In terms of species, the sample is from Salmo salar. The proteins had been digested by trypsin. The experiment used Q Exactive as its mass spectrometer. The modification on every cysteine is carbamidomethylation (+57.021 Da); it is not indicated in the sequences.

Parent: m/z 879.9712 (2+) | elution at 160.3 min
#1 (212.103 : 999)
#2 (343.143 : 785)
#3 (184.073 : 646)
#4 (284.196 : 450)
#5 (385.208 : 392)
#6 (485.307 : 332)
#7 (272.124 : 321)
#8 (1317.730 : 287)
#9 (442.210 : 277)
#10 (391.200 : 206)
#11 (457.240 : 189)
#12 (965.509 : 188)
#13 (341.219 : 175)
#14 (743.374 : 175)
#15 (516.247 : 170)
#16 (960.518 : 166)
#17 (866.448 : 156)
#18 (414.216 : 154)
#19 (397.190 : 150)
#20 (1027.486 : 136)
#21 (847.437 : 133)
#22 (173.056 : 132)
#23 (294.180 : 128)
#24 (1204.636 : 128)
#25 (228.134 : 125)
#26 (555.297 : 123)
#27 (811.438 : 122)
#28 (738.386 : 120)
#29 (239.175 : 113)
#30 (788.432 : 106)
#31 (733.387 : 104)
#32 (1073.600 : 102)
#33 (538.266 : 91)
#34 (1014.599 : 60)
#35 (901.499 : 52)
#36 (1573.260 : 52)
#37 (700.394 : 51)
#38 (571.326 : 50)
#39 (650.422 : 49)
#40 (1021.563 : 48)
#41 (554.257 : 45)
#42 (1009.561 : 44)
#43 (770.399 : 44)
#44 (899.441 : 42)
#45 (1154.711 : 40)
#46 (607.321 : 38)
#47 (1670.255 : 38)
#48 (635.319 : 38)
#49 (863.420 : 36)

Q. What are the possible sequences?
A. PNMVLMLLNYLYFK [99%]

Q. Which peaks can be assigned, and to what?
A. 212.10 is b2; 228.13 is int. LN; 294.18 is y2; 341.22 is int. LLN; 343.14 is b3; 391.20 is int. LNY; 414.22 is a4; 442.21 is b4; 457.24 is y3; 538.27 is b5-17; 554.26 is int. NYLY; 555.30 is b5; 700.39 is y11-17^2; 733.39 is y5; 847.44 is y6; 960.52 is y7; 1073.60 is y8; 1204.64 is y9; 1317.73 is y10

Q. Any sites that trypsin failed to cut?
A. Count: 0.

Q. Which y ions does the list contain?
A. y2, y3, y5, y6, y7, y8, y9 and y10.